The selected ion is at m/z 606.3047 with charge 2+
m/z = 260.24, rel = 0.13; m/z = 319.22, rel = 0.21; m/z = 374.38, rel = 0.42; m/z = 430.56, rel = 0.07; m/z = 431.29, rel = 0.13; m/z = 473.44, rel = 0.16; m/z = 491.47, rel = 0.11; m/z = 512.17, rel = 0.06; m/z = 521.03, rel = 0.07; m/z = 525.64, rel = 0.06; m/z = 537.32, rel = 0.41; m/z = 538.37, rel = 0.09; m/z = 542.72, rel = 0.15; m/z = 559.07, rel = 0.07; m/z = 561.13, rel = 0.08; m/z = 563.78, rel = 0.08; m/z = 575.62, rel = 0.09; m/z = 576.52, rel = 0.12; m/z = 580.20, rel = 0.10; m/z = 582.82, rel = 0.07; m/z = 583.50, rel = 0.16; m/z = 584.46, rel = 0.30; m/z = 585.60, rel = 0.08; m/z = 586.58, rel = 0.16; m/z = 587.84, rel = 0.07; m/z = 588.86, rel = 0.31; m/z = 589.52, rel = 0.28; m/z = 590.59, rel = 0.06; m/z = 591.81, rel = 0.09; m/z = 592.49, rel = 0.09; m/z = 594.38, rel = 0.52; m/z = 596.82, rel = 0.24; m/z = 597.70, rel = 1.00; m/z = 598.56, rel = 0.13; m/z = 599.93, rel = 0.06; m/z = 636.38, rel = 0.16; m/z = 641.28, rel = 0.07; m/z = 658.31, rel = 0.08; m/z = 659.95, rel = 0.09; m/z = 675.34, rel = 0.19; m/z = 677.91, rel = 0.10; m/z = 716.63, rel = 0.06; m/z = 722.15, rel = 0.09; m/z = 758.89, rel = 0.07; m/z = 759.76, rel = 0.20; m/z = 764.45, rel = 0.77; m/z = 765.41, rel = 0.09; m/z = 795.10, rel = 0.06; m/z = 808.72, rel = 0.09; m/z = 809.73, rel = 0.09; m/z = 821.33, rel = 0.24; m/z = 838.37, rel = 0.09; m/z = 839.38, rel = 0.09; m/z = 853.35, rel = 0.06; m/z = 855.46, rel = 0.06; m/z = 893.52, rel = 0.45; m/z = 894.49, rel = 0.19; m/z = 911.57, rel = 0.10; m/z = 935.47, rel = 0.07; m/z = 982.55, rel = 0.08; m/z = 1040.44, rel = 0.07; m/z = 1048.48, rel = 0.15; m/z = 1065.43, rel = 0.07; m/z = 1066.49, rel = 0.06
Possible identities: {"NGFEQVYNLK": "very strong, 99%"}
Modified residues: none
Calculated monoisotopic mass: 1210.5982 Da
Bond coverage: 8 of 9
Measured neutral mass: 1210.595 Da
Residues the ladder does not order: N1-G2
Fragment assignments:
y2: 260.24
b3: 319.22
y3: 374.38
b4-NH3: 431.29
y8++: 521.03
y4: 537.32
y4 M+1: 538.37
precursor-H2O++: 597.70
y5: 636.38
b6-NH3: 658.31
b6: 675.34
y6: 764.45
y6 M+1: 765.41
b7-NH3: 821.33
b7: 838.37
y7: 893.52
y7 M+1: 894.49
b8-NH3: 935.47
y8: 1040.44
b9-NH3: 1048.48
b9: 1065.43

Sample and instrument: Organisms in this study: Bathymodiolus thermophilus and Bathymodiolus azoricus. The protease used was trypsin. Fragments were measured at unit resolution, so match them within 0.5 m/z.